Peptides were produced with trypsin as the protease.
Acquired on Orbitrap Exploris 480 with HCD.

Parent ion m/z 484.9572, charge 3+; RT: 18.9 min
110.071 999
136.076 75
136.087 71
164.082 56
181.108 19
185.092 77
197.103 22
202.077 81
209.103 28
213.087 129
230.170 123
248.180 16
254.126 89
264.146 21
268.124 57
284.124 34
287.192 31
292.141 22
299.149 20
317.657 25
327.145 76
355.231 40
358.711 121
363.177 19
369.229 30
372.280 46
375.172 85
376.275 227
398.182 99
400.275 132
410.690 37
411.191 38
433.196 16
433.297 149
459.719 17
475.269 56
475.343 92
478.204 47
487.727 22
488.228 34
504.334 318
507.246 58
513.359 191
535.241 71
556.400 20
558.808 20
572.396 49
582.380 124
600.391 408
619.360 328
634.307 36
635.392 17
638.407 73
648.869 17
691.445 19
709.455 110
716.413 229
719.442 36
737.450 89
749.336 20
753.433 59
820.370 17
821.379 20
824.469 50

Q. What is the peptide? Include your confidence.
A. (tmt)-GIISHPDAGK(tmt) 0.99

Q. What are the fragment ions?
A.
ion	m/z
y(1)	376.275
y(2)	433.297
y(3)	504.334
y(4)	619.360
y(5)	716.413
y(5) 2+	358.711
b(1)	287.192
b(2)	400.275
b(3)	513.359
b(4)	600.391
b(5)	737.450
b(5) 2+	369.229
b(7) 2+	475.269
b(4)-H2O	582.380
b(5)-H2O	719.442
a(2)	372.280
a(4)	572.396
a(5)	709.455
int. PD-CO	185.092
int. PD	213.087
int. PDA	284.124
immonium H	110.071
intact tag	230.170

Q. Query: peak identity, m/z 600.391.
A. The peak at m/z 600.391 is b(4): the first 4 residues (GIIS), charge 1+.

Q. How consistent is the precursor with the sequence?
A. We calculate m/z 484.9573, so the error is -0.3 ppm.